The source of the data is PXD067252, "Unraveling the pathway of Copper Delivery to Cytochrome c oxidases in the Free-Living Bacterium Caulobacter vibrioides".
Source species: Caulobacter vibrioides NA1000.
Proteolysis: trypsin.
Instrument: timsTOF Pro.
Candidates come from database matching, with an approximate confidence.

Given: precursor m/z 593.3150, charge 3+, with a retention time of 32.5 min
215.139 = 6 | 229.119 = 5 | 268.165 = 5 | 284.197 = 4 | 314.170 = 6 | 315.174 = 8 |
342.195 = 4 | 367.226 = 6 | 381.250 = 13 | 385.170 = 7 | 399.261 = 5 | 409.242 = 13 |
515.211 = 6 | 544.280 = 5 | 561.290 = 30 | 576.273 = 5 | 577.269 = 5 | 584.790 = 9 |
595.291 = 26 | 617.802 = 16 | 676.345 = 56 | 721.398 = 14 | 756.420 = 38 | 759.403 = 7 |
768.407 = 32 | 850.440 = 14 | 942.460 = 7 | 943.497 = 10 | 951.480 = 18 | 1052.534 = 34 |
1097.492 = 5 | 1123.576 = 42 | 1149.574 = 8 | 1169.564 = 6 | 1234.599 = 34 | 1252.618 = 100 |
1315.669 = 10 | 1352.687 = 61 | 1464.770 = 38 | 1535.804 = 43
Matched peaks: 721.398 y6+; 850.440 y7+ +E; 951.480 y8+ +T; 1052.534 y9+ +T; 1123.576 y10+ +A; 1252.618 y11+ +E; 676.345 y12++ +V; 1464.770 y13+ +L; 1535.804 y14+ +A; 768.407 y14++; 314.170 b3+ +ELA; 576.273 y5-NH3+; 1234.599 y11-H2O+; 617.802 y11-H2O++; 759.403 y14-H2O++; 409.242 b4-H2O+; 215.139 a2+; 229.119 internal-VE; 284.197 internal-ALV
First choice: ELALVEATTEKPGTYR
ID confidence: firm
Molecular formula: C78H128N20O27
Protein: ABC transporter, periplasmic component (CCNA_02275, A0A0H3C9E9)
Protein positions: 84-99
Organism: Caulobacter vibrioides
Order taken from the database: E1-L2, K11-R16